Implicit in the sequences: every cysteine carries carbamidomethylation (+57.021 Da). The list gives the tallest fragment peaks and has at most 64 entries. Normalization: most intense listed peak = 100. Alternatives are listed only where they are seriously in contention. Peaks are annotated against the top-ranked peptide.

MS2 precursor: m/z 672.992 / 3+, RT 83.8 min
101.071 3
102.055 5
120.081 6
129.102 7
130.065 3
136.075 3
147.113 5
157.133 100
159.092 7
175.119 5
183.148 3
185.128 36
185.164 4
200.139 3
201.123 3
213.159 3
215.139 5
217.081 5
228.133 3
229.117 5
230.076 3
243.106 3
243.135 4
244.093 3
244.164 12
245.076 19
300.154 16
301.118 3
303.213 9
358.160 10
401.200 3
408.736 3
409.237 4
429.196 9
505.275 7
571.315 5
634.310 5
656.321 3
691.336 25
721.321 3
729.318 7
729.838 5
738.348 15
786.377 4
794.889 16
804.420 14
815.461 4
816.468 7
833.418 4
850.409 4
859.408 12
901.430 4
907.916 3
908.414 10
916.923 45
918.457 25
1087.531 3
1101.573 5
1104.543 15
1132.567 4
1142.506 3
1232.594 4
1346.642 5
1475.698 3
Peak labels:
mz,ion
147.113,y1
303.213,y2
505.275,y4
634.310,y5
691.336,y6
804.420,y7
918.457,y8
1104.543,y9
1232.594,y10
1346.642,y11
1475.698,y12
738.348,y12^2
794.889,y13^2
859.408,y14^2
916.923,y15^2
185.128,b2
300.154,b3
429.196,b4
129.102,y1-H2O
901.430,y8-NH3
729.838,y12-NH3^2
786.377,y13-NH3^2
850.409,y14-H2O^2
907.916,y15-H2O^2
908.414,y15-NH3^2
157.133,a2
401.200,a4
200.139,internal NL-CO
201.123,internal LD-CO
215.139,internal EL-CO
217.081,internal ES
228.133,internal NL
229.117,internal LD
243.135,internal EL
244.093,internal EN
245.076,internal DE
358.160,internal LDE
101.071,imm Q
102.055,imm E
159.092,imm W
Ranked matches:
1) ALDELENQWNLGESDRK 0.99
Mods: none; Formula: C85H133N25O32; Calculated mass: 2015.9548 Da; Matched intensity: 82%; Bonds covered: 14 of 16; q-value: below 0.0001; Neutral mass: 2015.954 Da; Order not shown by the fragments: A1-L2, S14-D15

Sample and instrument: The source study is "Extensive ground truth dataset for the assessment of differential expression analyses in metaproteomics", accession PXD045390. Proteolysis was carried out with trypsin. Acquisition: HCD on Orbitrap Exploris 480.